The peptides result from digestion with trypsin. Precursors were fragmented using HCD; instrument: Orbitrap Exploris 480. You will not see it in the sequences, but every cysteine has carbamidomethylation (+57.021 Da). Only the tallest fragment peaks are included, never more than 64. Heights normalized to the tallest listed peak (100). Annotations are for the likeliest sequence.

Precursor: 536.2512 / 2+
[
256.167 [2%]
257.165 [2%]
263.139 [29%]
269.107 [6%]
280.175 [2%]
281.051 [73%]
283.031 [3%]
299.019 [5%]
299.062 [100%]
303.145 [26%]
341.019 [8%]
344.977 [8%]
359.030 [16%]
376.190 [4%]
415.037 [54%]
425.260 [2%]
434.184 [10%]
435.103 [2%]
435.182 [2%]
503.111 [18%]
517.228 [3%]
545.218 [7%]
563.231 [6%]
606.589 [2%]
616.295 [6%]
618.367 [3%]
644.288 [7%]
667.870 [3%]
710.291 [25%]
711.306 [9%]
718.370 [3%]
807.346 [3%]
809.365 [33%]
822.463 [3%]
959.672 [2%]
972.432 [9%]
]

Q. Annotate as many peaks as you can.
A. y2 +HF at 303.145, y3 +M at 434.184, y4 +E at 563.231, y5 +F at 710.291, y6 +V at 809.365, y7 +Y at 972.432, b2 +VY at 263.139, y4-H2O at 545.218

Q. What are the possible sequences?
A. VYVFEMHF
Estimated probability: 99%

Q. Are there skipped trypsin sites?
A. Count: 0.

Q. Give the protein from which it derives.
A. histidine kinase (MXAN_0612, Q1DEP3), residues 208 to 215.

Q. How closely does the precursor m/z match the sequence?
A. The theoretical value, m/z 536.2520, yields a relative error of -1.6 ppm.

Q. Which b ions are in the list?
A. b2.